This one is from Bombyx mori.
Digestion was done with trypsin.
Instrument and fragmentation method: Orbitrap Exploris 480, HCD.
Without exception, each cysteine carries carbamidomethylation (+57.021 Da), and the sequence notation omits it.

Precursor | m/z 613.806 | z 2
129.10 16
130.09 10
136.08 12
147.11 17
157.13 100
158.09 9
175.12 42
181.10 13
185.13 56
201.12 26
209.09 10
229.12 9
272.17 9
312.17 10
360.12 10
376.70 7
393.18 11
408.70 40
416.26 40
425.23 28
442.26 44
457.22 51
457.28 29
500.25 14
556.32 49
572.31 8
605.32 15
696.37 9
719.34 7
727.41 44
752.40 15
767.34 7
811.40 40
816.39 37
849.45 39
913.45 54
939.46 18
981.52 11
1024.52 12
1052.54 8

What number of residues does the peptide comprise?
11 residues in total.

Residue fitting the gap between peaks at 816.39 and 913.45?
Peak-to-peak difference 97.06; matches proline (P), residue mass 97.05.

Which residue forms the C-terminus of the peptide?
The residue is lysine (K).

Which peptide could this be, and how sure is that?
{"AIEPPM[+15.9949]DPNVK": 0.99}

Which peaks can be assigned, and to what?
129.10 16 y1-H2O
130.09 10 y1-NH3
136.08 12 ?
147.11 17 y1
157.13 100 a2
158.09 9 ?
175.12 42 ?
181.10 13 ?
185.13 56 b2
201.12 26 ?
209.09 10 ?
229.12 9 ?
272.17 9 ?
312.17 10 ?
360.12 10 PM[+15.9949]D internal
376.70 7 y7-CH4SO^2
393.18 11 ?
408.70 40 y7^2
416.26 40 ?
425.23 28 y8-CH4SO^2
442.26 44 ?
457.22 51 y8^2
457.28 29 y4
500.25 14 ?
556.32 49 ?
572.31 8 y5
605.32 15 ?
696.37 9 ?
719.34 7 y6
727.41 44 ?
752.40 15 y7-CH4SO
767.34 7 ?
811.40 40 ?
816.39 37 y7
849.45 39 y8-CH4SO
913.45 54 y8
939.46 18 ?
981.52 11 ?
1024.52 12 ?
1052.54 8 ?
Looks chimeric with: DLDRPVDQIR/2 at m/z 613.83, with 175.12 y1; 229.12 b2; 416.26 y3; 500.25 b4; 696.37 b6; 727.41 y6; 811.40 b7; 939.46 b8; 1052.54 b9